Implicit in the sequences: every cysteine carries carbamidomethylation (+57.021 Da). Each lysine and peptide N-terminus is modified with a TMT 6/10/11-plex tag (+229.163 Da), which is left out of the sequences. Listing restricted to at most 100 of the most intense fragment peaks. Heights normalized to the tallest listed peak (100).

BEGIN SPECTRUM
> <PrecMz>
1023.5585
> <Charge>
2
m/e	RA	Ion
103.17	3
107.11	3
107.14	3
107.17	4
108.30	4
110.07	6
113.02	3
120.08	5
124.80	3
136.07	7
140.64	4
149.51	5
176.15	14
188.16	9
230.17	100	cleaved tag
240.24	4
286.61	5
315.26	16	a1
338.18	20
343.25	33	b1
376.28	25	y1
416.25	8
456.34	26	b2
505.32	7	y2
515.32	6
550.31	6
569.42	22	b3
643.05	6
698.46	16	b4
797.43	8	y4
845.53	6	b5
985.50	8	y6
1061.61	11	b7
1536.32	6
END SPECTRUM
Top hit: LLLEFTDTSYEEK
Confidence in the match: confident, 99%
Competing matches: none in contention
Share of listed intensity explained: 67%
Protein match: Glutathione S-transferase Mu 3 (GSTM3, P21266)
Residues: 23-35
Protein's organism: Homo sapiens
Observed mass: 2045.102 Da
Residues whose order the peaks leave open: T6-D7, T8-S9, Y10-E11

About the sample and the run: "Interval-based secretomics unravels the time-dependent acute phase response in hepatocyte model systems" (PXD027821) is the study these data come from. The biological material was derived from Homo sapiens. The sample: material: secretome (cell culture supernatant). Protein digestion was performed with trypsin. Instrument for these spectra: Q Exactive.